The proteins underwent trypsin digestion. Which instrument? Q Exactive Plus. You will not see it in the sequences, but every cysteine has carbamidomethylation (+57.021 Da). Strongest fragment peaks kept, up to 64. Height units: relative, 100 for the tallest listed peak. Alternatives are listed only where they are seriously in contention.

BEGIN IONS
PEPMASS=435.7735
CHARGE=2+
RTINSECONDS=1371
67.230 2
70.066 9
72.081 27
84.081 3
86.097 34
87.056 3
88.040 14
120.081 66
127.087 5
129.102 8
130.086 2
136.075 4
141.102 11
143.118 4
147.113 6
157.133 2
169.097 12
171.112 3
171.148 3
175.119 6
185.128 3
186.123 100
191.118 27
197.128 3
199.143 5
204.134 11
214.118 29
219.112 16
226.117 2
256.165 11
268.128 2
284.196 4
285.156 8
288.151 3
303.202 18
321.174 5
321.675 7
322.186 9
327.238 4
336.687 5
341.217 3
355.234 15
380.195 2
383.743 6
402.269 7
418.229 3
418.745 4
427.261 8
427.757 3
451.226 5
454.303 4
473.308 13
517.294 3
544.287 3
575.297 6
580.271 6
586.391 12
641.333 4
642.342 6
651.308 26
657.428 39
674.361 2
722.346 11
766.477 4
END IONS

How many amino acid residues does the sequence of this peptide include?
Peptide length = 9 residues.

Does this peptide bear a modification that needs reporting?
No modifications to list.

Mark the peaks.
* 72.081 = imm. V
* 84.081 = imm. K-17
* 86.097 = imm. L/I
* 87.056 = a(1)
* 129.102 = y(1)-18
* 130.086 = y(1)-17
* 143.118 = int. VA-28
* 147.113 = y(1)
* 157.133 = int. AI-28
* 171.112 = int. VA
* 171.148 = int. VV-28
* 185.128 = int. AI
* 186.123 = a(2)
* 199.143 = int. VV
* 204.134 = y(2)
* 214.118 = b(2)
* 256.165 = int. AIA
* 268.128 = b(3)-17
* 284.196 = int. VAI
* 285.156 = b(3)
* 303.202 = y(3)
* 355.234 = int. VAIA
* 402.269 = y(4)
* 427.261 = prec-17^2
* 473.308 = y(5)
* 586.391 = y(6)
* 657.428 = y(7)

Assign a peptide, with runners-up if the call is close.
NVAIAVVGK (near certain)
Probably mixed in: FAAEEFR [z=2] - y(1) 175.119, b(2) 219.112, y(2) 322.186, y(3) 451.226, y(4) 580.271, y(5) 651.308, y(6) 722.346